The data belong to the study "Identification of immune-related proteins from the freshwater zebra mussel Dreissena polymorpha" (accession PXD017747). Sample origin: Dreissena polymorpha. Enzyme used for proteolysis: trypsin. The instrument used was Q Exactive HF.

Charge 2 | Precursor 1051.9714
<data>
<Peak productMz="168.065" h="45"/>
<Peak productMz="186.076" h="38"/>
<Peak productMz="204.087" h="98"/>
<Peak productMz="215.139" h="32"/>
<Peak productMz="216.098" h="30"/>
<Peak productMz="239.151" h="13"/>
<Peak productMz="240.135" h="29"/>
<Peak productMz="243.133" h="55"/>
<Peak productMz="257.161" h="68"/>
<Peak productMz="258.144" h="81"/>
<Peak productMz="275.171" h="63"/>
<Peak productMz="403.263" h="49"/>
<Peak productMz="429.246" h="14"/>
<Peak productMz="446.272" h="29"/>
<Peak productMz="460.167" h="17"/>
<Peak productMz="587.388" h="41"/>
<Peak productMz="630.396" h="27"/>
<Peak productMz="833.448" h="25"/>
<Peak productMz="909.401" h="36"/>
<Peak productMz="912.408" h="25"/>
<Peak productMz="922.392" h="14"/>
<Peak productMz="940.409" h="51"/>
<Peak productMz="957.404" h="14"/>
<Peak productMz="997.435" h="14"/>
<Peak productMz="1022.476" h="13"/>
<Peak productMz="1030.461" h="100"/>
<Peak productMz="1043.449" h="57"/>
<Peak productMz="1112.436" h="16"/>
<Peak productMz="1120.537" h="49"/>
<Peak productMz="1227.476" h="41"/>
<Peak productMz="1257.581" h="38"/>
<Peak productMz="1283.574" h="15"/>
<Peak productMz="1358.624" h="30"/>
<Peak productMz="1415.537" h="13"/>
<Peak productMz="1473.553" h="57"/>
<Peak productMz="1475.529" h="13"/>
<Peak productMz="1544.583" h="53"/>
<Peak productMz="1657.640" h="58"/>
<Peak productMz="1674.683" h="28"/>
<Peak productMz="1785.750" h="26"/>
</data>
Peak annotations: y2 (275.17) | y3 (446.27) | y5 (630.40) | b2 (243.13) | b8 (940.41) | b9 (997.44) | b10 (1112.44) | b11 (1227.48) | b13 (1473.55) | b14 (1544.58) | b15 (1657.64) | y2-H2O (257.16) | y2-NH3 (258.14) | y3-NH3 (429.25) | y11-NH3 (1283.57) | b8-H2O (922.39) | a2 (215.14) | a8 (912.41) | precursor-NH3(2+) (1043.45) | int(SQ) (216.10) | int(SQED) (460.17)
Possible peptides:
  LESQEDTHGDDMDALK[+43.0058]QK	highly likely
Elemental formula: C84H135N25O36S | Precursor error: +2.9 ppm | Bond coverage: 9 of 17 | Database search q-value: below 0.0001 | Measured neutral mass: 2101.928 Da